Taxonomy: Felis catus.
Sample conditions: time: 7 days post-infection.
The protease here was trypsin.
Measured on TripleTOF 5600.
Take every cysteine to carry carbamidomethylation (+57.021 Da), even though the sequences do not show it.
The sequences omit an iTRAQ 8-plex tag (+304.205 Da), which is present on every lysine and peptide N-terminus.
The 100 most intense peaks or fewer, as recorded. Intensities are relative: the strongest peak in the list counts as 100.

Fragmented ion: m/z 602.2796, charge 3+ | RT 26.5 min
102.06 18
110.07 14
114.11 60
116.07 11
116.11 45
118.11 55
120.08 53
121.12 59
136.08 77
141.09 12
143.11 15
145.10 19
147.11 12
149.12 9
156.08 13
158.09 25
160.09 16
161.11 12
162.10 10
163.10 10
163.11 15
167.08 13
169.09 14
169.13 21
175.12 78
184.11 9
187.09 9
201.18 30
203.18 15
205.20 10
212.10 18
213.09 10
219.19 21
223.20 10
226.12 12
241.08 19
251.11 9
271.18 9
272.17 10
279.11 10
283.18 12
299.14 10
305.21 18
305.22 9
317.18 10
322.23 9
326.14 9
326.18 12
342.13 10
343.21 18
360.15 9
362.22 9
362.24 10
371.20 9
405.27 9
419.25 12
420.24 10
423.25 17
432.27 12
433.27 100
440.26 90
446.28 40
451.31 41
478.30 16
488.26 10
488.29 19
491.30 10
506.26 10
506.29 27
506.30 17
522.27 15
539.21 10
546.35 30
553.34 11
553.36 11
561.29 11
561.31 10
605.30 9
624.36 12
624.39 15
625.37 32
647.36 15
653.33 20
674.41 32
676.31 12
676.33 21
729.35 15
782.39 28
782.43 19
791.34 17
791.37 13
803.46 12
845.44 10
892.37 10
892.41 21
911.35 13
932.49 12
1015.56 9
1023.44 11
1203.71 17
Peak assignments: 102.06 = imm. E, 114.11 = reporter ion, 116.11 = reporter ion, 118.11 = reporter ion, 121.12 = reporter ion, 158.09 = y1-NH3, 175.12 = y1, 271.18 = y2-NH3, 305.21 = cleaved tag, 446.28 = y4, 478.30 = a3, 488.29 = b3-H2O, 506.29 = b3, 561.29 = y5, 676.33 = y6, 782.39 = b5, 892.41 = y8, 1023.44 = y9
Interpretation: GGSFEMTDDDSAIR
Estimated confidence: secure, 99%
Chemical formula: C67[13C]7H117N20[15N]O29S
Precursor mass error: -4.6 ppm
Bond coverage: 7 of 13
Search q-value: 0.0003
Protein match: ATP-dependent RNA helicase DHX30 (DHX30, A0ABI8AQT8)
Position in protein: 252-265
Species: Felis catus